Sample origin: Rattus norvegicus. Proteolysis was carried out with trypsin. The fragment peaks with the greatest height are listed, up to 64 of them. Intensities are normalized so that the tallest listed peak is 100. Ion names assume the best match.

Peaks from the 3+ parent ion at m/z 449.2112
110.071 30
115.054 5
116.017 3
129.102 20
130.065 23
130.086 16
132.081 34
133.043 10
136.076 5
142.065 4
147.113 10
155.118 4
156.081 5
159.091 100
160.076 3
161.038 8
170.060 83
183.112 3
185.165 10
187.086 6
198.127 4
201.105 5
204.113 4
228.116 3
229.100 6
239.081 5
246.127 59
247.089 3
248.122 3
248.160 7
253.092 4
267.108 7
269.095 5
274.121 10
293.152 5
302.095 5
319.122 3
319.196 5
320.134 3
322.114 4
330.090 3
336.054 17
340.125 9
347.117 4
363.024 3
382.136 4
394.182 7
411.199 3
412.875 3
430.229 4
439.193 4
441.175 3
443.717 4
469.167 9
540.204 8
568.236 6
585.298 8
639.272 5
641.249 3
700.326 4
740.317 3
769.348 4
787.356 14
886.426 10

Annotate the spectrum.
{"147.11": "y1 +K", "248.16": "y2 +T", "319.20": "y3 +A", "585.30": "y5 +HE", "293.15": "y5(2+)", "700.33": "y6 +D", "787.36": "y7 +S", "394.18": "y7(2+)", "886.43": "y8 +V", "443.72": "y8(2+)", "347.12": "b2 +WC[Carbamidomethyl]", "129.10": "y1-H2O", "130.09": "y1-NH3", "430.23": "y4-H2O", "769.35": "y7-H2O", "319.12": "a2", "322.11": "SDH-H2O internal", "340.13": "SDH internal", "382.14": "DHE internal", "439.19": "VSDH internal", "469.17": "SDHE internal", "110.07": "imm(H)", "133.04": "imm(C(cam))", "159.09": "imm(W)"}

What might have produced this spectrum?
WC[Carbamidomethyl]IVSDHEATK [99%]

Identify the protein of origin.
Inhibitor of carbonic anhydrase (Inhca, A0ABK0LXQ3), residues 135 to 145; number of other genes with the same peptide: 1.

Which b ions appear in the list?
b2.